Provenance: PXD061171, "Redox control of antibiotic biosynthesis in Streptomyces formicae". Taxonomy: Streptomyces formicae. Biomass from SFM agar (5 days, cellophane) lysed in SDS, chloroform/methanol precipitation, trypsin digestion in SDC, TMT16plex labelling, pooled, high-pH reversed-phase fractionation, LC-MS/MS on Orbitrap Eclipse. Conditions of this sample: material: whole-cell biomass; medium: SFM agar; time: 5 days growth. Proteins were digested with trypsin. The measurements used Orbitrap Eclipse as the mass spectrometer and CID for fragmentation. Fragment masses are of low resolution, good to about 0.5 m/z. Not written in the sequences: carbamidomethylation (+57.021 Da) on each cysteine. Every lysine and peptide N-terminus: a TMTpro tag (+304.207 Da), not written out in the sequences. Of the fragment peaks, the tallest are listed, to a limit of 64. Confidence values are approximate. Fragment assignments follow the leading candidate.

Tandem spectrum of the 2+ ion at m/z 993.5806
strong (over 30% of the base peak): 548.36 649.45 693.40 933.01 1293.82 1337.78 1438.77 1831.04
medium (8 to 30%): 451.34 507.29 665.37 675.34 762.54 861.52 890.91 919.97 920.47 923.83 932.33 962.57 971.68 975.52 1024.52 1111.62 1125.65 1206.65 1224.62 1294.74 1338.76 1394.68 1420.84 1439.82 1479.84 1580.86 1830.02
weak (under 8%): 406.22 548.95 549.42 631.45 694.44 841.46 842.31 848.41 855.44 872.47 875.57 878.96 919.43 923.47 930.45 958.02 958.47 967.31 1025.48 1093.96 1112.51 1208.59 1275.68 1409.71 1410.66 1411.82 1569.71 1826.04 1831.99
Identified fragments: 406.22 = b1 | 451.34 = y1 | 507.29 = b2 | 548.36 = y2 | 631.45 = y3-H2O | 649.45 = y3 | 665.37 = a3 | 675.34 = b3-H2O | 693.40 = b3 | 694.44 = b3 13C | 762.54 = y4 | 861.52 = b5 | 875.57 = y5 | 962.57 = y6 | 1024.52 = b6 | 1025.48 = b6 13C | 1111.62 = b7 | 1112.51 = b7 13C | 1125.65 = y7 | 1206.65 = b8-H2O | 1224.62 = b8 | 1275.68 = y9-H2O | 1293.82 = y9 | 1294.74 = y9 13C | 1337.78 = b9 | 1338.76 = b9 13C | 1420.84 = b10-H2O | 1438.77 = b10 | 1439.82 = b10 13C | 1479.84 = y10 | 1580.86 = y11
Match: TTWPAYSLLTPK [99%]
Mods: only the fixed ones; Elemental formula: C82[13C]14H150N16[15N]4O24; Calculated monoisotopic mass: 1985.1483 Da; Error: -0.8 ppm; Matched intensity: 66%; Protein's organism: Streptomyces formicae; Observed mass: 1985.147 Da; Stretches of unproven order: P4-A5